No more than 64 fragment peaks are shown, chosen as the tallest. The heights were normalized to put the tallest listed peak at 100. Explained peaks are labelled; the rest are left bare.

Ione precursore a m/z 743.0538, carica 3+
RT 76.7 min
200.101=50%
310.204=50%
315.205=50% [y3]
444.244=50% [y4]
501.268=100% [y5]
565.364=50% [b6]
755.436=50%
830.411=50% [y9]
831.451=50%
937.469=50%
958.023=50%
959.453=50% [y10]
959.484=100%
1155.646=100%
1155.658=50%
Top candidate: LGIAPIVM[Oxidation]SAGELESGNAGEPAK
Probability correct: 90%
Mods: oxidation on M8
Formula: C95H159N25O34S
Calculated monoisotopic mass: 2226.1202 Da
Error: +8.7 ppm
Explained intensity: 39%
Bonds covered: 6 of 22
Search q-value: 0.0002
Neutral mass: 2226.140 Da
Order taken from the database: L1-I6, V7-L13, S15-A18, P21-K23

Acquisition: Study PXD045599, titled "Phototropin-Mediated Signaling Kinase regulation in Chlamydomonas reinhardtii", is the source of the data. The sample was taken from Chlamydomonas reinhardtii. Protein digestion was performed with trypsin. For these measurements the instrument was TripleTOF 5600.